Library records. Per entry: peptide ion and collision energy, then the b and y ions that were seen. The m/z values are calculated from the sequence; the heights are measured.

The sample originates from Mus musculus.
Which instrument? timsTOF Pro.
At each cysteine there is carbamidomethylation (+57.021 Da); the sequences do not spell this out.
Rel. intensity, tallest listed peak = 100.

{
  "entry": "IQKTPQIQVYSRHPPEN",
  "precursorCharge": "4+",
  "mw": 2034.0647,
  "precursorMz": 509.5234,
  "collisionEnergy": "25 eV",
  "peak_mz": [782.897,456.209,833.421,613.799,670.341,549.770,518.811,999.464,696.404,721.909,500.236,568.345,359.156,370.245,790.439,593.268,749.369,471.293,809.488,1098.533,836.401,897.468],
  "rel_int": [100,97,88,71,67,57,50,48,46,46,45,45,42,40,36,33,31,29,26,22,19,17],
  "label": ["y13^2","y4","y14^2","y10^2","y11^2","y9^2","b9^2","y8","b6","b12^2","y8^2","b5","y3","b3","b13^2","y5","y6","b4","b7","y9","y7","y15^2"]
}

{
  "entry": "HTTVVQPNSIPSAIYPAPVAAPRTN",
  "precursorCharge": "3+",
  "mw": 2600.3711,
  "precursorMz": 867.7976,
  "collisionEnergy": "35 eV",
  "peak_mz": [804.923,482.746,723.391,439.230,629.337,413.233,825.458,968.518,578.809,635.351,763.410,1077.569,714.386,993.548,728.405,964.485,497.277,538.298,762.912,666.357,1022.547],
  "rel_int": [100,56,54,47,46,45,41,41,40,38,34,33,33,33,31,29,26,22,20,15,11],
  "label": ["b15^2","b9^2","b14^2","b4","y6","y8^2","y8","y19^2","y11^2","y12^2","b7","b10","y14^2","y10","y7","b9","y10^2","b5","y15^2","b6","b20^2"]
}

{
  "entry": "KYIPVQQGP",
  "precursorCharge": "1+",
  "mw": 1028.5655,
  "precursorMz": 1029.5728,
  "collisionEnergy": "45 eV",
  "peak_mz": [729.429,625.330,857.488,914.509,738.414],
  "rel_int": [100,91,64,58,46],
  "label": ["b6","y6","b7","b8","y7"]
}